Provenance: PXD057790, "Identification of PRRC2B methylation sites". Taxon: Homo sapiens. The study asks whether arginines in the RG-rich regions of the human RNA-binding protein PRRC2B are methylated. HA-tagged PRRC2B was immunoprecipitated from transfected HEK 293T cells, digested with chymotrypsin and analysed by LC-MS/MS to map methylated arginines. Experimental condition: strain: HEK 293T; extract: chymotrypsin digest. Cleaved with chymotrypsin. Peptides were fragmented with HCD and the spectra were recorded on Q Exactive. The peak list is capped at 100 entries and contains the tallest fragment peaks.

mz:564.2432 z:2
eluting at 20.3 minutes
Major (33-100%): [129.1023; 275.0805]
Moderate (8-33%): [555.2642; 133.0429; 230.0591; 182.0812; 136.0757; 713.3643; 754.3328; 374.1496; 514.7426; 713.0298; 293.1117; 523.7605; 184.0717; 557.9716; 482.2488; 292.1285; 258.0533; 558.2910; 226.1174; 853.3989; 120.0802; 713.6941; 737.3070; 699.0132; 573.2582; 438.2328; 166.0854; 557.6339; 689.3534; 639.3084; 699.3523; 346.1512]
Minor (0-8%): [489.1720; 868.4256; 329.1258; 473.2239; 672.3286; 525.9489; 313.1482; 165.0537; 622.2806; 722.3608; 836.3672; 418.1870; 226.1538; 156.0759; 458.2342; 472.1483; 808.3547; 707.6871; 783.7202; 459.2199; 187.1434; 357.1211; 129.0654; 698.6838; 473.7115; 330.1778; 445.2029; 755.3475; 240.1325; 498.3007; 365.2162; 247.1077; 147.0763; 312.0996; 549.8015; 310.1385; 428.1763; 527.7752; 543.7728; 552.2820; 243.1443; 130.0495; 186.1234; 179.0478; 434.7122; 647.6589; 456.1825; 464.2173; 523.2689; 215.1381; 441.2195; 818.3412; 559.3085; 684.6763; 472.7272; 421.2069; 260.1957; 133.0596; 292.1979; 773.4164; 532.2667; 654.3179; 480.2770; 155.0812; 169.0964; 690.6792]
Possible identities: {"C[Carbamidomethyl]NVDSNKQY": 0.99}
PTMs: carbamidomethylation on C1 | Formula: C45H70N14O18S | Precursor mass error: +0.5 ppm | Bond coverage: 7 of 8 | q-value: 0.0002 | Taxon: Homo sapiens | Residues whose order the peaks leave open: C1-N2
Annotation: 275.0805 = b2, 133.0429 = a1, 182.0812 = y1, 136.0757 = imm. Y, 754.3328 = y6, 374.1496 = b3, 293.1117 = y2-NH3, 292.1285 = y2-H2O, 258.0533 = b2-NH3, 853.3989 = y7, 737.3070 = y6-NH3, 438.2328 = y3, 639.3084 = y5, 346.1512 = a3, 489.1720 = b4, 622.2806 = y5-NH3, 836.3672 = y7-NH3, 458.2342 = SNKQ internal, 472.1483 = b4-NH3, 357.1211 = b3-NH3, 473.7115 = b8 2+, 330.1778 = SNK internal, 445.2029 = DSNK internal, 310.1385 = y2, 552.2820 = y4, 818.3412 = b7, 421.2069 = y3-NH3